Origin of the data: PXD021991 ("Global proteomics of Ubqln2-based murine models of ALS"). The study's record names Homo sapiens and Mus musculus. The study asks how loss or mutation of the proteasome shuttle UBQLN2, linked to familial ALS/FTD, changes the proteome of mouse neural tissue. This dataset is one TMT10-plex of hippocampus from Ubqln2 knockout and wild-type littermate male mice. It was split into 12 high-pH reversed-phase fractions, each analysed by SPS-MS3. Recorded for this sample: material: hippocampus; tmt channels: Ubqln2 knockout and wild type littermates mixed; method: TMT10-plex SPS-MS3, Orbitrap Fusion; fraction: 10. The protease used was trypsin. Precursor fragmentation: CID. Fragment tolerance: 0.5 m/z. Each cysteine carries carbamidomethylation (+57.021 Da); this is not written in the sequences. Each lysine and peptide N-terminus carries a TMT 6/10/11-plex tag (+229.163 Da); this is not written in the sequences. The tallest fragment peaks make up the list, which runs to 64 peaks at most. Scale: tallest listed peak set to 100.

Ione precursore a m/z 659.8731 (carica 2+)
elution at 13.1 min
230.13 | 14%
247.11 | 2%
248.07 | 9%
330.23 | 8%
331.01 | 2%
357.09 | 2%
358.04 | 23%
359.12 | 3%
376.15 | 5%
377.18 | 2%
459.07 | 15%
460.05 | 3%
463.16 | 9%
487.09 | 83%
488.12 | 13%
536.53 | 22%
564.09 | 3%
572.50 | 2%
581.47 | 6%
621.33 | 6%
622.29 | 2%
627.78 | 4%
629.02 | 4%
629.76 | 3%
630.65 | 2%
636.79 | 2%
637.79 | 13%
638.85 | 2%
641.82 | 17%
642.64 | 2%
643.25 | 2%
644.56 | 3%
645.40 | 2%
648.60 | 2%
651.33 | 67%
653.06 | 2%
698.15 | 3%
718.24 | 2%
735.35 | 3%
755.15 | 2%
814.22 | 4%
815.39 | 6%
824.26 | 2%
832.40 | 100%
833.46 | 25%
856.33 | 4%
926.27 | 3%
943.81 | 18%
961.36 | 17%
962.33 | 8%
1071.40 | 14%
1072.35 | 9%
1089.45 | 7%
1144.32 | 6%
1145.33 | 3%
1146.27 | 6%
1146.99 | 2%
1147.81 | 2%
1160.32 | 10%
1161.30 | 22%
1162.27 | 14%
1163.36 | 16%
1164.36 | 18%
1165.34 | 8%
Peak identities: y1 at 376.15, y2 at 463.16, y3 at 564.09, y4 at 621.33, y5 at 735.35, y6 at 832.40, y7 at 961.36, b1 at 358.04, b2 at 487.09, b4 at 698.15, b6 at 856.33, y5-17 at 718.24, y6-18 at 814.22, y6-17 at 815.39, b7-17 at 926.27, a1 at 330.23, a2 at 459.07, y1 13C at 377.18, b2 13C at 488.12, y4 13C at 622.29, y6 13C at 833.46, y7 13C at 962.33
Best candidate: QEPNGTSK
Assignment confidence: 99%
Lower-ranked matches: none close
Elemental formula: C50[13C]8H97N13[15N]2O19; Calculated monoisotopic mass: 1317.7294 Da; Backbone bonds with an ion: 7 of 7; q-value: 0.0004; Source protein: Transmembrane protein 87A (Tmem87a, Q8BXN9); Protein positions: 502-509